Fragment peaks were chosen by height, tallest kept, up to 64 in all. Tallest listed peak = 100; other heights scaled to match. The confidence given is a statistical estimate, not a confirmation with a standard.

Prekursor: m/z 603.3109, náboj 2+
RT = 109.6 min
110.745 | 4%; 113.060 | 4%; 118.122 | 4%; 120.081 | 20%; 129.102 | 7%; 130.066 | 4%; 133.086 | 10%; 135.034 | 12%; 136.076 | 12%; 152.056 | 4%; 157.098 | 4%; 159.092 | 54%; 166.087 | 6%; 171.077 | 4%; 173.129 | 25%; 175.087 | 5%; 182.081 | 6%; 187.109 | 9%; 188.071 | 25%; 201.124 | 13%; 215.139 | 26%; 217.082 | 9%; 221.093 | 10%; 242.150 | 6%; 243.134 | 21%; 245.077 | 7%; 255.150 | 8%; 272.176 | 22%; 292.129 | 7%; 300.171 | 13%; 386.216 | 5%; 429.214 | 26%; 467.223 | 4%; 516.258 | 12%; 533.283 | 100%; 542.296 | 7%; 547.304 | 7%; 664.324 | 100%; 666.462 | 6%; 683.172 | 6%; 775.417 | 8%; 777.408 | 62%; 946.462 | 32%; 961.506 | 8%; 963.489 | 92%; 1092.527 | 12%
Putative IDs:
  LEWLMPNRF - near certain, 99%
Mods: none
Chemical formula: C57H84N14O13S
Error: +0.8 ppm
Matched intensity: 71%
Bond coverage: 6 of 8
Taxon: Homo sapiens
Order not fixed by the main ion series: P6-R8
Ions assigned: 533.283 y4 | 664.324 y5 | 963.489 y7 | 777.408 y6 | 159.092 imm. W | 946.462 y7-NH3 | 429.214 b3 | 215.139 a2 | 272.176 internal WL-CO | 243.134 b2 | 120.081 imm. F | 300.171 internal WL | 516.258 y4-NH3 | 1092.527 y8 | 542.296 b4 | 166.087 y1

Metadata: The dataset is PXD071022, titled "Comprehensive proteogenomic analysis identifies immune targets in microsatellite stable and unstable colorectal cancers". Origin (species): Homo sapiens. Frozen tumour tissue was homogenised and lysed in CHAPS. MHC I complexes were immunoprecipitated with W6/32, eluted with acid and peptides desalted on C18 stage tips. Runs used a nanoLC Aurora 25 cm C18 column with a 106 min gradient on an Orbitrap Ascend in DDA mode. Note that the peptides were measured with no protease digestion. Acquisition was done on Orbitrap Ascend.